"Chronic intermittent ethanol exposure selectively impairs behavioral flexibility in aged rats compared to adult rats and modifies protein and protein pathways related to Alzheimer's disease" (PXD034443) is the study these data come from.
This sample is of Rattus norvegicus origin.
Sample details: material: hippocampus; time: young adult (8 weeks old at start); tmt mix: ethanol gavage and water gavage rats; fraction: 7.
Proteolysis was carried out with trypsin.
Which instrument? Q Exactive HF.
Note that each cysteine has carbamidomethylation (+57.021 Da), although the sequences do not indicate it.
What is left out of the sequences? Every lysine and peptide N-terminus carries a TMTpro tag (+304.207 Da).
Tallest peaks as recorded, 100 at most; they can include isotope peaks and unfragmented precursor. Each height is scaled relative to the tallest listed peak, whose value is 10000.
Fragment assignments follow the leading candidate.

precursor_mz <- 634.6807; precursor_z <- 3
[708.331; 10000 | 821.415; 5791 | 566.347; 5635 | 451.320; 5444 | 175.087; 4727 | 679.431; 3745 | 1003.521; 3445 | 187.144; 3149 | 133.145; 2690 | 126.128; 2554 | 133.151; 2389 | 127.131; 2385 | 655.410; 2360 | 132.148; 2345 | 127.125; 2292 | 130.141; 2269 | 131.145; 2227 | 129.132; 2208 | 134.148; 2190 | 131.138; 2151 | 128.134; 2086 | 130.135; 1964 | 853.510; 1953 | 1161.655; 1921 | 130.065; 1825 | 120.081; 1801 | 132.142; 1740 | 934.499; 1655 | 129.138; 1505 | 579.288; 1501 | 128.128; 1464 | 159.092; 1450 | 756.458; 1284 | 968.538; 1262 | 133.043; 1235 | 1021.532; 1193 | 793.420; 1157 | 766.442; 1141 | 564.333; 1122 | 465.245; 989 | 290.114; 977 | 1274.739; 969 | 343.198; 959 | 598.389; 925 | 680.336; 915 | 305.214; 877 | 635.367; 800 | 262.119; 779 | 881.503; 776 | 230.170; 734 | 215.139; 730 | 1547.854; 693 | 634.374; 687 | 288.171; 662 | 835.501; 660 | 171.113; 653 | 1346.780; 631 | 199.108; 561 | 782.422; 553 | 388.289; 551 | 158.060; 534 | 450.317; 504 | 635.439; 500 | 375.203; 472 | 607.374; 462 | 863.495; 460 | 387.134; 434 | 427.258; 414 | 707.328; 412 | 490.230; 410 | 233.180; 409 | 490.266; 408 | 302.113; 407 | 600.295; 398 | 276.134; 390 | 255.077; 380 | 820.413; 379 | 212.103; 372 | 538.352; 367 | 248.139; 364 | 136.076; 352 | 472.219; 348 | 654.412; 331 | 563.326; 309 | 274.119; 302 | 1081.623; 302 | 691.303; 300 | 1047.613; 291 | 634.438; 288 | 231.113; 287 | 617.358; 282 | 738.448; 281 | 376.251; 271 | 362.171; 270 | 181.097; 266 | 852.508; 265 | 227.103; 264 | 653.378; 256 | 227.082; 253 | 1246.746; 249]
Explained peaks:
y1 +K	451.320
y2 +D	566.347
y3 +L	679.431
y4 +W[+15.9949]	881.503
y5 +S	968.538
y6 +I	1081.623
b1 +C	465.245
b2 +N	579.288
b3 +E	708.331
b4 +I	821.415
b5 +I	934.499
b6 +S	1021.532
y4-H2O	863.495
y8-H2O²⁺	653.378
b3-NH3	691.303
b6-H2O	1003.521
a3	680.336
a4	793.420
int SW[+15.9949]-CO	262.119
int SW[+15.9949]	290.114
immonium C(cam)	133.043
immonium W	159.092
whole tag	305.214
reporter ion	126.128
reporter ion	127.125
reporter ion	127.131
reporter ion	128.128
reporter ion	128.134
reporter ion	129.132
reporter ion	129.138
reporter ion	130.135
reporter ion	130.141
reporter ion	131.138
reporter ion	131.145
reporter ion	132.142
reporter ion	132.148
reporter ion	133.145
reporter ion	133.151
reporter ion	134.148
First choice: CNEIISW[+15.9949]LDK 0.90
Molecular formula: C72[13C]14H138N16[15N]4O25S | Precursor mass error: -0.6 ppm | Bonds covered: 9 of 9 | Observed mass: 1901.020 Da